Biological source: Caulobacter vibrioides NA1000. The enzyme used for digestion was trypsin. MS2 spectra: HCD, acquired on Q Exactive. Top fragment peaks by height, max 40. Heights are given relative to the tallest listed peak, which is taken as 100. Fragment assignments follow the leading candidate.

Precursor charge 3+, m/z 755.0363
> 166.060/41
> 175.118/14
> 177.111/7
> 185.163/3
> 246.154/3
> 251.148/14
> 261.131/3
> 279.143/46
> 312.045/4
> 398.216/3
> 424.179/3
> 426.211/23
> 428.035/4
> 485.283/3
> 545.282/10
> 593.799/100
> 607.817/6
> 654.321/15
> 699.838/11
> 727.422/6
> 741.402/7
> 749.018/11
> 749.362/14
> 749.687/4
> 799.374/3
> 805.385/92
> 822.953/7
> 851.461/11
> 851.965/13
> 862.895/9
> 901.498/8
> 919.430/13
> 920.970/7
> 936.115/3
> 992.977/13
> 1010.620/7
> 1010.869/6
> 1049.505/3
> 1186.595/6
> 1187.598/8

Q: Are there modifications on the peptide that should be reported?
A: Yes. On the peptide: formylation on the N-terminus.

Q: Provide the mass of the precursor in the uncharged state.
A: With 1.00728 as the proton mass, (m/z − 1.00728) × 3 = 2262.087 Da.

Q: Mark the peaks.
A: 175.118 [y1], 919.430 [y7], 1186.595 [y10], 593.799 [y10++], 699.838 [y12++], 805.385 [y14++], 862.895 [y15++], 992.977 [y17++], 166.060 [b1], 279.143 [b2], 426.211 [b3], 654.321 [b5], 261.131 [b2-H2O], 251.148 [a2], 398.216 [a3], 749.362 [prec-NH3+++], 424.179 [internal DPNP], 1187.598 [y10 isotope]

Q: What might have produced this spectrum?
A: [Formyl]-HIFLDPNPDPAVSWAERDR
Chance of being right: 0.85
Other possibilities: none

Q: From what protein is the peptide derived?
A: NAD-specific glutamate dehydrogenase GdhZ (gdhZ, A0A0H3C571), residues 1001 to 1019.

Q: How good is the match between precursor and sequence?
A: By calculation the m/z is 755.0345, which means an error of +2.3 ppm.

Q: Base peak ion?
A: mz=593.799; ion=y10++; description=the last 10 residues (PAVSWAERDR), charge 2+

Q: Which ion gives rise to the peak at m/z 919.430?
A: The annotation at m/z 919.430 is y7, which stands for the last 7 residues (SWAERDR), charge 1+.